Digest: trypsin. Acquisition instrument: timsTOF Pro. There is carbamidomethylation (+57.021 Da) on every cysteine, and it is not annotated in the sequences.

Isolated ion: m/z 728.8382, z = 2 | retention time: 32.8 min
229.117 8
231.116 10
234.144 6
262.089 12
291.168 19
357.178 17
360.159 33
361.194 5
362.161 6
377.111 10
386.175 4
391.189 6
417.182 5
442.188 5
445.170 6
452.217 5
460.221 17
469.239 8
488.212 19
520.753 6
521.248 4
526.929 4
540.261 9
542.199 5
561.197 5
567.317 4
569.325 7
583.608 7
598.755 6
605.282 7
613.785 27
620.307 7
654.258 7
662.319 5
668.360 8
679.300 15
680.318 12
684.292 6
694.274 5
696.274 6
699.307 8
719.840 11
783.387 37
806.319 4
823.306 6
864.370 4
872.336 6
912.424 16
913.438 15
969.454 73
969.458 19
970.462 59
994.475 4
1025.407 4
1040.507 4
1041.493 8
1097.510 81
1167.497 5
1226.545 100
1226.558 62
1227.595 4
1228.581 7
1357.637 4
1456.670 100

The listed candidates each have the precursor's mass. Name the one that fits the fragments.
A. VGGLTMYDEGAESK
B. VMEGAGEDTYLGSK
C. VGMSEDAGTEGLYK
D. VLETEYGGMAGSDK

B, i.e. VMEGAGEDTYLGSK.

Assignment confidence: 0.99
Ions assigned:
231.12,b2
234.14,y2
291.17,y3
360.16,b3
417.18,b4
460.22,a5
488.21,b5
520.75,y10++
540.26,y11-H2O++
567.32,y5
613.79,y12++
668.36,y6
679.30,y13++
719.84,parent-H2O++
783.39,y7
872.34,b9-H2O
912.42,y8
969.45,y9
970.46,y9 13C
1040.51,y10
1097.51,y11
1226.56,y12
1456.67,parent